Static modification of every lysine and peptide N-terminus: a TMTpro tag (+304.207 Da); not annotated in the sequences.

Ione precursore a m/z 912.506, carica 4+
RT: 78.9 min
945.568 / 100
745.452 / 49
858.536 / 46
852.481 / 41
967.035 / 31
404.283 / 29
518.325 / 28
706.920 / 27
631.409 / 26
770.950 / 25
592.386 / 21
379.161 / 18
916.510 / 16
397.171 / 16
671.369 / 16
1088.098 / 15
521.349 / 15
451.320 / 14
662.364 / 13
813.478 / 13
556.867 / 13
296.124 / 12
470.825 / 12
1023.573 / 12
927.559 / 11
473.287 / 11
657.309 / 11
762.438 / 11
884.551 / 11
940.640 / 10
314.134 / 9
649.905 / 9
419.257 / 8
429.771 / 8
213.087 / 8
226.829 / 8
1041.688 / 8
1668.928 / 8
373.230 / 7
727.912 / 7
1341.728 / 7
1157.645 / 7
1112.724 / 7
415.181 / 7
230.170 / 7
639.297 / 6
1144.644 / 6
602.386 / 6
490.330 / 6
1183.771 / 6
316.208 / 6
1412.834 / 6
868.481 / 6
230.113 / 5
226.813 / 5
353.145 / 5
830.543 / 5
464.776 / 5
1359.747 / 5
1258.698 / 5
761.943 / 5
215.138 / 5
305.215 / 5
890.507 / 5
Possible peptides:
#1 NVLNLSPDTTIEITQYQNDAATGKK (99%)
Modifications: only the fixed ones; Formula: C141[13C]21H267N35[15N]6O52; Measured neutral mass: 3645.995 Da
What each peak is: 451.320 y(1), 940.640 y(3), 470.825 y(3)++, 1041.688 y(4), 521.349 y(4)++, 1112.724 y(5), 556.867 y(5)++, 1183.771 y(6), 592.386 y(6)++, 649.905 y(7)++, 1412.834 y(8), 706.920 y(8)++, 770.950 y(9)++, 852.481 y(10)++, 916.510 y(11)++, 967.035 y(12)++, 1023.573 y(13)++, 1088.098 y(14)++, 1144.644 y(15)++, 419.257 b(1), 518.325 b(2), 631.409 b(3), 745.452 b(4), 858.536 b(5), 945.568 b(6), 1157.645 b(8), 1258.698 b(9), 1359.747 b(10), 761.943 y(9)-H2O++, 762.438 y(9)-NH3++, 927.559 b(6)-H2O, 1341.728 b(10)-H2O, 490.330 a(2), 830.543 a(5), 213.087 int(PD), 215.138 int(TI), 230.113 int(TQ), 296.124 int(PDT-H2O), 314.134 int(PDT), 415.181 int(PDTT), 657.309 int(PDTTIE), 305.215 whole tag

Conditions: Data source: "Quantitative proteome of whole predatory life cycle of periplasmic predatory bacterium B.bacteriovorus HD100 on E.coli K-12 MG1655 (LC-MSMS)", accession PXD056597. Source species: Bdellovibrio bacteriovorus HD100. The sample: strain: HD100 and K-12 MG1655; material: cell pellet; genotype: wild type; medium: Ca/HEPES buffer. Digestion was done with trypsin. The spectra were recorded on Orbitrap Fusion Lumos.